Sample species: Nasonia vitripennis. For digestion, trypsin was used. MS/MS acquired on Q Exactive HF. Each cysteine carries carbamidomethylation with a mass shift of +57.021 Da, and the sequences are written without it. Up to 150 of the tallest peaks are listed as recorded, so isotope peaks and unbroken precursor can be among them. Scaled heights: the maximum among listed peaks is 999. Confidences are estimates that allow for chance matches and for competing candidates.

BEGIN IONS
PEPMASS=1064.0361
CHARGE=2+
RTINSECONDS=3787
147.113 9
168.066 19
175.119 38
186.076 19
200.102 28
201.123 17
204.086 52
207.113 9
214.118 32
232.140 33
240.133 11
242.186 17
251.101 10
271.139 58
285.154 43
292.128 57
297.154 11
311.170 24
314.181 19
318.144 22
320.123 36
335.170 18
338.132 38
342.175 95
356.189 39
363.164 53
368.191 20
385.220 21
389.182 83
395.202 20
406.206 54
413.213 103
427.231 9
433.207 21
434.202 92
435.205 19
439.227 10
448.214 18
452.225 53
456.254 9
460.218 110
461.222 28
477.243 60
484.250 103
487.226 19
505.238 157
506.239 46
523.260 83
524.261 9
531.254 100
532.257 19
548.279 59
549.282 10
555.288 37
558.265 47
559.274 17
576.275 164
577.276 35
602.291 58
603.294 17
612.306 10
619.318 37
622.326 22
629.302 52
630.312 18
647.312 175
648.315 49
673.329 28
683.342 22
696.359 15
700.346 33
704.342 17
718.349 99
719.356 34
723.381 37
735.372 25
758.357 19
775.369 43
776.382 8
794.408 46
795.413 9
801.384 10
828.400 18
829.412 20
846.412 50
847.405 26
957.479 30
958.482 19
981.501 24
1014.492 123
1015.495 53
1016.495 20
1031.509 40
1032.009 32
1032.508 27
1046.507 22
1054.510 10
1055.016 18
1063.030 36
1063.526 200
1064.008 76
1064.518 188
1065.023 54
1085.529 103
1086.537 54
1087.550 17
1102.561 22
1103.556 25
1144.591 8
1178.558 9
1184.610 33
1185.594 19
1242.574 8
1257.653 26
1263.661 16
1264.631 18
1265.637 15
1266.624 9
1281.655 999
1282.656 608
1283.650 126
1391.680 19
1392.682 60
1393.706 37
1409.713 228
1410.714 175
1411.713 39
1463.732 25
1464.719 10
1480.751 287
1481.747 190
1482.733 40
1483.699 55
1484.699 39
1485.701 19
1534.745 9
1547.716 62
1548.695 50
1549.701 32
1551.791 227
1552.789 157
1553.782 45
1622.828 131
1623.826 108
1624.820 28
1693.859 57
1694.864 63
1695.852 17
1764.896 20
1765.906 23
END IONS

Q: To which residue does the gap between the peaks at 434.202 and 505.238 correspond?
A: Taking the difference yields 71.036, in agreement with alanine (A), residue mass 71.037.

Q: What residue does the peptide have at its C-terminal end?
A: It is arginine (R).

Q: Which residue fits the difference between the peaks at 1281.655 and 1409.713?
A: The gap amounts to 128.058; the matching residue is glutamine (Q) at residue mass 128.059.

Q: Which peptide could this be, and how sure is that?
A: AYGAAAAAAQPVAGYATVAGYGR
Confidence: 0.99

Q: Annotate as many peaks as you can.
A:
- y1, 175.12
- internal-AQ, 200.10
- internal-TV, 201.12
- a2, 207.11
- internal-AAA, 214.12
- y2, 232.14
- internal-AAQ, 271.14
- internal-AAAA, 285.15
- b3, 292.13
- internal-AQP, 297.15
- a4, 335.17
- internal-AAAQ, 342.18
- b4, 363.16
- internal-AAQP, 368.19
- y3, 395.20
- a5, 406.21
- b5, 434.20
- b5 13C, 435.21
- y4, 452.23
- a6, 477.24
- b6-H2O, 487.23
- b6, 505.24
- b6 13C, 506.24
- y5, 523.26
- y5 13C, 524.26
- a7, 548.28
- a7 13C, 549.28
- b7-H2O, 558.27
- b7, 576.28
- b7 13C, 577.28
- a8, 619.32
- y6, 622.33
- b8-H2O, 629.30
- b8, 647.31
- b8 13C, 648.32
- y14-H2O++, 696.36
- b9-H2O, 700.35
- b9, 718.35
- b9 13C, 719.36
- y7, 723.38
- y8, 794.41
- y8 13C, 795.41
- b10-H2O, 828.40
- b10, 846.41
- y9, 957.48
- y9 13C, 958.48
- y10, 1014.49
- y10 13C, 1015.50
- y10 13C2, 1016.50
- parent-H2O++, 1055.02
- y11, 1085.53
- y11 13C, 1086.54
- y11 13C2, 1087.55
- y12, 1184.61
- y13-NH3, 1264.63
- y13-NH3 13C, 1265.64
- y13, 1281.66
- y13 13C, 1282.66
- y13 13C2, 1283.65
- y14-NH3, 1392.68
- y14, 1409.71
- y14 13C, 1410.71
- y14 13C2, 1411.71
- y15-NH3, 1463.73
- y15, 1480.75
- y15 13C, 1481.75
- y16-NH3, 1534.75
- y16, 1551.79
- y16 13C, 1552.79
- y16 13C2, 1553.78
- y17, 1622.83
- y17 13C, 1623.83
- y17 13C2, 1624.82
- y18, 1693.86
- y18 13C, 1694.86
- y19, 1764.90
- y19 13C, 1765.91